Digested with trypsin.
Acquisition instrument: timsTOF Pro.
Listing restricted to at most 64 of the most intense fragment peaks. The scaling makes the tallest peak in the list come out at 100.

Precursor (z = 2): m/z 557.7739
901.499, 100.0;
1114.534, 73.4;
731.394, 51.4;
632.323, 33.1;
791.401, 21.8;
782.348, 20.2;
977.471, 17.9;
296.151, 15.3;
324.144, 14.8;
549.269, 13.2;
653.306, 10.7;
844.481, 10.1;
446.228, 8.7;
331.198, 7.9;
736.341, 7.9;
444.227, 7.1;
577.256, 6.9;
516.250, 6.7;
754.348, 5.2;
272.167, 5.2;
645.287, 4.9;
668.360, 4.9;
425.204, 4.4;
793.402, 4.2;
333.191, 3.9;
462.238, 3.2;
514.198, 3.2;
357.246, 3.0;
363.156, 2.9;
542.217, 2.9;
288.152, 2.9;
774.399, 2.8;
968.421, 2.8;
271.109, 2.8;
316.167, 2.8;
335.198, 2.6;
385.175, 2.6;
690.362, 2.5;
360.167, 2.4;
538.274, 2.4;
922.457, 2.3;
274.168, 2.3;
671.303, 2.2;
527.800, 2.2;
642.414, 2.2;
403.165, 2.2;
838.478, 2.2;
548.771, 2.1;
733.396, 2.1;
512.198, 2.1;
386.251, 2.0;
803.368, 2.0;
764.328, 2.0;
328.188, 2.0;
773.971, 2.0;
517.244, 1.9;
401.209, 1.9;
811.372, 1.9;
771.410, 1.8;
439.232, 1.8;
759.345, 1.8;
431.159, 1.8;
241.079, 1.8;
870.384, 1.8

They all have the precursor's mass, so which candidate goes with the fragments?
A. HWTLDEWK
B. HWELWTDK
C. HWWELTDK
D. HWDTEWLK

HWTLDEWK, choice A. b and y ions that find a matching peak: 10 for A, 5 for B, 4 for C and 4 for D.

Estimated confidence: 99%
Labelled peaks:
333.191  y2 +WK
462.238  y3 +E
577.256  y4 +D
791.401  y6 +TL
977.471  y7 +W
324.144  b2 +HW
538.274  b4 +TL
653.306  b5 +D
782.348  b6 +E
968.421  b7 +W
316.167  y2-NH3
444.227  y3-H2O
764.328  b6-H2O
296.151  a2
754.348  a6
548.771  parent-H2O++
1114.534  parent
Probably co-isolated: TIGLVSVDPSK, 2+, precursor 558.32. Ions: y3 331.198, y6 632.323, y7 731.394, y8 844.481, y9 901.499